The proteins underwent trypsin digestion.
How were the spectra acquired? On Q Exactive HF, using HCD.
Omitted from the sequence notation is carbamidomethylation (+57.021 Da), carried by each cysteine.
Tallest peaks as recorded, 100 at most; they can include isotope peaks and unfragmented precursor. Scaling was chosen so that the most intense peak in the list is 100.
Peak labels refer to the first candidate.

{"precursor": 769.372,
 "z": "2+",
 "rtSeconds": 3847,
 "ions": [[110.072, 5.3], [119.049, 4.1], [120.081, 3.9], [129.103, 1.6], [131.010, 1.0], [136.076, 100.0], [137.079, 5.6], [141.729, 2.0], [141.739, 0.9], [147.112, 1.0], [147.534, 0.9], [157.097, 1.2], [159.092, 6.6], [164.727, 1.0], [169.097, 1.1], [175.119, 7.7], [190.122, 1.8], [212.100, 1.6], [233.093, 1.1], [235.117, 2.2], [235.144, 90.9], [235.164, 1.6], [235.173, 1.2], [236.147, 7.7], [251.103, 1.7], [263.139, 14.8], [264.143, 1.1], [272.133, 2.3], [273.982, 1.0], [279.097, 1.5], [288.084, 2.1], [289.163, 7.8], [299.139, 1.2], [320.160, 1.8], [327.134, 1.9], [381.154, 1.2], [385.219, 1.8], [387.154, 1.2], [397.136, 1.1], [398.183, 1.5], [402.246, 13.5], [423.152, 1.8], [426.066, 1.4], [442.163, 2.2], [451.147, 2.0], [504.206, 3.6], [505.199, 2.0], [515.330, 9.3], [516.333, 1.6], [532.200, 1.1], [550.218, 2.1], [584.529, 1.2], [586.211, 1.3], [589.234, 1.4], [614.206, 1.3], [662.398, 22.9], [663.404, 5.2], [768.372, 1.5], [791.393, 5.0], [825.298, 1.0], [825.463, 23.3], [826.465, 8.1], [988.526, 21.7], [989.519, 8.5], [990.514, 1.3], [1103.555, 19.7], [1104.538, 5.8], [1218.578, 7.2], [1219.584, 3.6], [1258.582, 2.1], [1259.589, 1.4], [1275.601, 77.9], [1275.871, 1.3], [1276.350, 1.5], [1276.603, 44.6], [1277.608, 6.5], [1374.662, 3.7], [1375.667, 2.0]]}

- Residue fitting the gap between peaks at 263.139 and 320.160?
  It works out to 57.021, which fits glycine (G) (residue mass 57.021).

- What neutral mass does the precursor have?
  In daltons, 1536.729, from (m/z − 1.00728) × 2.

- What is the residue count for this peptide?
  It has 12 residues.

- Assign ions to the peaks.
  175.119  y1 +R
289.163  y2 +N
402.246  y3 +I
515.330  y4 +I
662.398  y5 +F
825.463  y6 +Y
988.526  y7 +Y
1103.555  y8 +D
1218.578  y9 +D
1275.601  y10 +G
1374.662  y11 +V
263.139  b2 +YV
320.160  b3 +G
550.218  b5 +DD
272.133  y2-NH3
385.219  y3-NH3
1258.582  y10-NH3
532.200  b5-H2O
235.144  a2
129.103  internal VG-CO
157.097  internal VG
251.103  internal DY-CO
279.097  internal DY
288.084  internal GDD
299.139  internal YY-CO
327.134  internal YY
387.154  internal VGDD
442.163  internal DYY
451.147  internal GDDY
120.081  F immonium
136.076  Y immonium
137.079  Y immonium M+1
236.147  a2 M+1
264.143  b2 M+1
516.333  y4 M+1
663.404  y5 M+1
826.465  y6 M+1
1219.584  y9 M+1
1259.589  y10-NH3 M+1
1276.603  y10 M+1
1277.608  y10 M+2
1375.667  y11 M+1

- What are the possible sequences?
  YVGDDYYFIINR, confident, 99%

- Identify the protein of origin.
  Bent, isoform F (bt, D1YSG0), residues 8362 to 8373.

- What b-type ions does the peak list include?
  b2, b3 and b5.

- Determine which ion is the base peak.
  m/z 136.076 is Y immonium: the immonium ion of tyrosine.